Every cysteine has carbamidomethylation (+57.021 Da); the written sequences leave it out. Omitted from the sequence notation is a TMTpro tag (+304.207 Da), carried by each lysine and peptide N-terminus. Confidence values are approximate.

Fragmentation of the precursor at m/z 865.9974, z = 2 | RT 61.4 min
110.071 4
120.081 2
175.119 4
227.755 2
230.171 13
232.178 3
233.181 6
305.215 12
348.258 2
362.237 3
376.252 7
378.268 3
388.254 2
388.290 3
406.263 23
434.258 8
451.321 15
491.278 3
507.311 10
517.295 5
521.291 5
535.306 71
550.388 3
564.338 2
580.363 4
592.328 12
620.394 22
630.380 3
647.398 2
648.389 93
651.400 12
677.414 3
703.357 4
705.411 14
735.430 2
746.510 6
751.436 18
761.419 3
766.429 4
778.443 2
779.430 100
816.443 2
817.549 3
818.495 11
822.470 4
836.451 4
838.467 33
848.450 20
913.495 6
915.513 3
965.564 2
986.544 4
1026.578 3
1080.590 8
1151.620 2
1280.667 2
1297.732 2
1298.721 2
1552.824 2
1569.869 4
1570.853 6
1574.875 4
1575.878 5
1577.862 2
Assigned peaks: 451.321: y1 +K, 580.363: y2 +E, 651.400: y3 +A, 766.429: y4 +D, 913.495: y5 +F, 1026.578: y6 +L, 1297.732: y9 +SAL, 434.258: b1 +E, 521.291: b2 +S, 592.328: b3 +A, 705.411: b4 +L, 818.495: b5 +L, 965.564: b6 +F, 1080.590: b7 +D, 1151.620: b8 +A, 1280.667: b9 +E, 406.263: a1, 677.414: a4, 120.081: imm(F), 305.215: tag ion
Matches:
#1 ESALLFDAEK | 99%
Precursor error: +3.2 ppm
Bonds covered: 9 of 9
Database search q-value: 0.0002
Source protein: Endoplasmic reticulum aminopeptidase 1 (ERAP1, Q9NZ08)
Location: 329-338

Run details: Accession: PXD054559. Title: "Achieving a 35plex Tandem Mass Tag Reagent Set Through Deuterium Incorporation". Source species: Homo sapiens. Protein cleavage by trypsin. Peptides were fragmented with HCD.